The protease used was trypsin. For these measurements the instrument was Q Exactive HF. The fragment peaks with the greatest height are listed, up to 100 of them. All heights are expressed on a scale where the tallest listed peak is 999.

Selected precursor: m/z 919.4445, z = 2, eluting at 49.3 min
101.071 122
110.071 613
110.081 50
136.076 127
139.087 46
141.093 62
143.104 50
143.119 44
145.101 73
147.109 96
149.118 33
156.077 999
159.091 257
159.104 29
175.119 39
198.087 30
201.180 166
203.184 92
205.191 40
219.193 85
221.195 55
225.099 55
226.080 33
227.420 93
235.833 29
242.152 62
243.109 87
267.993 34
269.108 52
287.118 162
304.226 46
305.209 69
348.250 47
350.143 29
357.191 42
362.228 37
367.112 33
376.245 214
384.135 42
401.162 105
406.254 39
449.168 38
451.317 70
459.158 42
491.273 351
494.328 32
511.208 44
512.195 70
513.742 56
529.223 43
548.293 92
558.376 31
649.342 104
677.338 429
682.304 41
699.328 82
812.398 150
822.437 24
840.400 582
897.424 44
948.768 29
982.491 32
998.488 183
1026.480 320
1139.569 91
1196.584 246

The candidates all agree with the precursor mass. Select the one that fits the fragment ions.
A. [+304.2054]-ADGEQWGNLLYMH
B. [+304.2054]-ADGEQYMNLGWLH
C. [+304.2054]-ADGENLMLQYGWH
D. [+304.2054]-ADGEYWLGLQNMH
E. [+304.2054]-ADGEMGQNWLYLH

Option D: [+304.2054]-ADGEYWLGLQNMH. Matched b and y ions stand at 6 for A, 5 for B, 5 for C, 15 for D and 5 for E.

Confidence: 99%
Ions assigned:
156.08  y1
287.12  y2
401.16  y3
529.22  y4
699.33  y6
812.40  y7
998.49  y8
376.25  b1
491.27  b2
548.29  b3
677.34  b4
840.40  b5
1026.48  b6
1139.57  b7
1196.58  b8
269.11  y2-H2O
384.14  y3-NH3
511.21  y4-H2O
512.20  y4-NH3
682.30  y6-NH3
348.25  a1
649.34  a4
243.11  internal QN
357.19  internal WLG
101.07  immonium Q
110.07  immonium H
136.08  immonium Y
159.09  immonium W
305.21  cleaved tag